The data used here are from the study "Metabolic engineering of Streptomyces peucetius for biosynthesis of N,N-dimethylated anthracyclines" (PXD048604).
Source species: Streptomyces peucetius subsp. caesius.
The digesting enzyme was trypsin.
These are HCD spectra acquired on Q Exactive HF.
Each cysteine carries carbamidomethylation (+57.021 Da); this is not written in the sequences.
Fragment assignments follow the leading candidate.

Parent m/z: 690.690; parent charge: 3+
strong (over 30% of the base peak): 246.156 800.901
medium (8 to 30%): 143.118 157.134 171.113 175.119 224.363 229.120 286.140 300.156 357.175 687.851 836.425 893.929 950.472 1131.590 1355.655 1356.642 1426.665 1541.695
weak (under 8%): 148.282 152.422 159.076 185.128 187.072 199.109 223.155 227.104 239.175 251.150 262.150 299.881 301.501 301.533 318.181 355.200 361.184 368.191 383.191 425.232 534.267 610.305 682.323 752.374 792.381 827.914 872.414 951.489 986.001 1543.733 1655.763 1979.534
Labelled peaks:
- 175.119: y1 +R
- 246.156: y2 +A
- 361.184: y3 +D
- 687.851: y13++
- 752.374: y14++ +E
- 800.901: y15++ +P
- 836.425: y16++ +A
- 893.929: y17++ +D
- 950.472: y18++ +I
- 986.001: y19++ +A
- 171.113: b2 +VA
- 792.381: y15-NH3++
- 143.118: a2
- 157.134: int. AI-CO
- 159.076: int. DA-CO
- 185.128: int. AI
- 187.072: int. DA
- 199.109: int. PE-CO
- 227.104: int. PE
- 229.120: int. ID
- 286.140: int. EGV
- 300.156: int. AID
- 383.191: int. PEGV
Possible identities:
* VAIDAPEGVTVETVGRDDAR, probability 0.99
Modifications: none | Chemical formula: C86H144N26O33 | Calculated monoisotopic mass: 2069.0389 Da | Explained intensity: 66% | Bond coverage: 10 of 19 | Observed mass: 2069.048 Da | Stretches of unproven order: G8-D17